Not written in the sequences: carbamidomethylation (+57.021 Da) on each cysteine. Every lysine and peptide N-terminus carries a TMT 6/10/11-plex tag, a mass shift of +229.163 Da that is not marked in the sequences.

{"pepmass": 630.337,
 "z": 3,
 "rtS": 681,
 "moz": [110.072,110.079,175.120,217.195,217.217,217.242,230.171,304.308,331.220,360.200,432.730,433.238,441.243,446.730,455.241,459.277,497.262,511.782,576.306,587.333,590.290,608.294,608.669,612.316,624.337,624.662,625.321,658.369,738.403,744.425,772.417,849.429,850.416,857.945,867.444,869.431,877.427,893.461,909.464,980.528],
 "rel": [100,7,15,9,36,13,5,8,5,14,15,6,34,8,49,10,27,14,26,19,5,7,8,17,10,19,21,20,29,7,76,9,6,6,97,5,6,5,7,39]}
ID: TQQANHIELQHGQR
Certainty: confident
Modifications: only the fixed ones
Chemical formula: C76[13C]4H130N27[15N]O25
Monoisotopic mass: 1887.9866 Da
Intensity explained: 79%
Protein match: Beta-mannosidase (Manba, Q4FZV0)
Residues: 260-273
Observed mass: 1887.989 Da
Stretches of unproven order: G12-Q13
Ions assigned:
* 110.07 = imm H
* 867.44 = y7
* 772.42 = b5
* 455.24 = b6^2+
* 980.53 = y8
* 738.40 = y6
* 497.26 = y4
* 576.31 = b8^2+
* 625.32 = y5
* 658.37 = b4
* 624.66 = precursor-NH3^3+
* 587.33 = b3
* 175.12 = y1
* 360.20 = y3
* 511.78 = b7^2+
* 459.28 = b2
* 624.34 = precursor-H2O^3+
* 849.43 = y7-H2O
* 446.73 = b6-NH3^2+
* 744.43 = a5
* 909.46 = b6
* 608.29 = y5-NH3
* 857.95 = b13^2+
* 850.42 = y7-NH3
* 230.17 = cleaved tag
* 331.22 = b1

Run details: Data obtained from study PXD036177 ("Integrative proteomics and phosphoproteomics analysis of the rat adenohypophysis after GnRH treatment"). Sample origin: Rattus norvegicus. The sample: material: adenohypophysis; multiplexed conditions: negative control and GnRH (gonadorelin) treated. Protease for the digest: trypsin. Peptides were fragmented with HCD and the spectra were recorded on Q Exactive HF.